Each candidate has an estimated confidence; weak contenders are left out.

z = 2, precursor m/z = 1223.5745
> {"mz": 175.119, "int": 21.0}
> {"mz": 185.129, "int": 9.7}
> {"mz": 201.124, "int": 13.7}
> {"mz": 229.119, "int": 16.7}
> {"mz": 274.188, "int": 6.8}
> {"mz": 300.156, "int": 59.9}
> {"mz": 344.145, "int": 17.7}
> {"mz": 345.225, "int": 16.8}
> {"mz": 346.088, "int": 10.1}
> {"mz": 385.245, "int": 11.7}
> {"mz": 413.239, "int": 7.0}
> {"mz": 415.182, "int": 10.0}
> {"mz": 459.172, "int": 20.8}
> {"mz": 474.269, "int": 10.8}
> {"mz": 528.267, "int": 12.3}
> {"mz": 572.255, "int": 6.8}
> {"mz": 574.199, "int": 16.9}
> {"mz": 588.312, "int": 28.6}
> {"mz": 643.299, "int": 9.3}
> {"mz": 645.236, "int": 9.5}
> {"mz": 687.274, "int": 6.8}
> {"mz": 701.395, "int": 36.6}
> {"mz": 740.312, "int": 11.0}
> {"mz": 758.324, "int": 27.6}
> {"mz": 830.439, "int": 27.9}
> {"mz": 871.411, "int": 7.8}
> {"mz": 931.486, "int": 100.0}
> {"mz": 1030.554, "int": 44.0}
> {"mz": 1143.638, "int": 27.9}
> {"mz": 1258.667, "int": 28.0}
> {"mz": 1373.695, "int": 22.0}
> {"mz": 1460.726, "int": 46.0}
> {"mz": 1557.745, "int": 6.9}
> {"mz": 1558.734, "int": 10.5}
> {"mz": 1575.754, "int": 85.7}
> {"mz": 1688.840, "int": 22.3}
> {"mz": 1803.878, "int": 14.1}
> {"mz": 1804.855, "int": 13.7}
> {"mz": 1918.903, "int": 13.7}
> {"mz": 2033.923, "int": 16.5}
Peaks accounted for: 175.119 (y1), 274.188 (y2), 345.225 (y3), 474.269 (y4), 588.312 (y5), 701.395 (y6), 830.439 (y7), 931.486 (y8), 1030.554 (y9), 1143.638 (y10), 1258.667 (y11), 1373.695 (y12), 1460.726 (y13), 1575.754 (y14), 1688.840 (y15), 1803.878 (y16), 1918.903 (y17), 2033.923 (y18), 185.129 (b2), 300.156 (b3), 413.239 (b4), 528.267 (b5), 643.299 (b6), 758.324 (b7), 871.411 (b8), 1557.745 (y14-H2O), 1558.734 (y14-NH3), 740.312 (b7-H2O), 385.245 (a4), 201.124 (internal VT), 229.119 (internal DL), 344.145 (internal DLD), 346.088 (internal DDD), 415.182 (internal ADLD), 459.172 (internal DLDD)
Rank 1: LADLDDDIDSDDLVTELNEAVR
Confidence in the match: confident, 99%
Modified residues: none | Formula: C101H164N26O44 | Monoisotopic mass: 2445.1395 Da | Mass error: -2.1 ppm | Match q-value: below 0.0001 | From protein: Serine/threonine specific protein phosphatase (pphA, Q0RB14) | Species: Frankia alni | Order not fixed by the main ion series: L1-A2

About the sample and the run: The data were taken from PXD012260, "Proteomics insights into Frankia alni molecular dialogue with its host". Biological source: Frankia alni ACN14a. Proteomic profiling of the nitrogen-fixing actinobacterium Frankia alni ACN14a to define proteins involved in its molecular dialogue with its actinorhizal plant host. Recorded for this sample: strain: ACN14a. Proteins were subjected to digestion with trypsin. Instrument used: Q Exactive.